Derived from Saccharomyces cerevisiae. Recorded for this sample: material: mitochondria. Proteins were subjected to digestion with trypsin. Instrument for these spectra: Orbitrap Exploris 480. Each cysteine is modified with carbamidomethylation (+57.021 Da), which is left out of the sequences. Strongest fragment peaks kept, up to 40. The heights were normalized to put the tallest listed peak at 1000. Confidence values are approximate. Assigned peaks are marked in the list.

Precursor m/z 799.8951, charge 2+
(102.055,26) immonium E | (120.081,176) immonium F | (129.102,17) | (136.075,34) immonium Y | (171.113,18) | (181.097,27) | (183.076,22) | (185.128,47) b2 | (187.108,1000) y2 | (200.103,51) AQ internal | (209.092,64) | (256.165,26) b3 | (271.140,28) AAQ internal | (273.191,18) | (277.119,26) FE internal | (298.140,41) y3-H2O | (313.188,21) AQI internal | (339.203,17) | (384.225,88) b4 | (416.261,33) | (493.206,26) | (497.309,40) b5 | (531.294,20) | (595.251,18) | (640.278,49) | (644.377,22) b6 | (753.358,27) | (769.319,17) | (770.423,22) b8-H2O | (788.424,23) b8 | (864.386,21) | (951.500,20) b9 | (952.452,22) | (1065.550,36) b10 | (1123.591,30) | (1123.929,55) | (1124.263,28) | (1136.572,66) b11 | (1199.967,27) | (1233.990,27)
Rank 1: LAAQIFGSYNAFEPA
Chance of being right: 0.99
Competing matches: none in contention
Modifications: none
Elemental formula: C75H107N17O22
Monoisotopic mass: 1597.7777 Da
Mass error: -1.3 ppm
Intensity explained: 75%
Precursor neutral mass: 1597.776 Da